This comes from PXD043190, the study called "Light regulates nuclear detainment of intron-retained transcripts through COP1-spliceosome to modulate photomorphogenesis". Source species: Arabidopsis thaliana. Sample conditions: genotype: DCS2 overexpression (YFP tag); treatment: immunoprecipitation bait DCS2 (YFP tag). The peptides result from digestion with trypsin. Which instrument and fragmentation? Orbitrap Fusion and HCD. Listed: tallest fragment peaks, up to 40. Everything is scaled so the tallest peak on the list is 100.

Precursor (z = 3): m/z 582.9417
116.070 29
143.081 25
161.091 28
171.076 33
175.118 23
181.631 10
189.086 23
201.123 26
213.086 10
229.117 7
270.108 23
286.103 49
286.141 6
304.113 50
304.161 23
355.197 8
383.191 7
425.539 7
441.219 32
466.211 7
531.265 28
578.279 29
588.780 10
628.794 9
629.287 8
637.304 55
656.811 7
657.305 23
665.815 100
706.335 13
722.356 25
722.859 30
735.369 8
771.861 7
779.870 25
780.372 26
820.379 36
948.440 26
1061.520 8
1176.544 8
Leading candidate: STDLGPDLQNQHHER 99%
PTMs: none
Theoretical neutral mass: 1745.8081 Da
Error: -2.8 ppm
Matched intensity: 89%
Bonds covered: 13 of 14
Marked peaks:
161.091,a2+
171.076,b2-H2O+
175.118,y1+
189.086,b2+
201.123,internal DL-CO
213.086,internal PD
229.117,internal DL
270.108,internal GPD
286.103,b3-H2O+
286.141,internal DLG
304.113,b3+
304.161,y2+
383.191,internal DLGP
441.219,y3+
466.211,y7-NH3++
531.265,y8++
578.279,y4+
588.780,y9++
628.794,y10-NH3++
637.304,y10++
656.811,y11-H2O++
657.305,y11-NH3++
665.815,y11++
706.335,y5+
722.356,y12++
722.859,y12++ isotope
779.870,y13++
780.372,y13++ isotope
820.379,y6+
948.440,y7+
1061.520,y8+
1176.544,y9+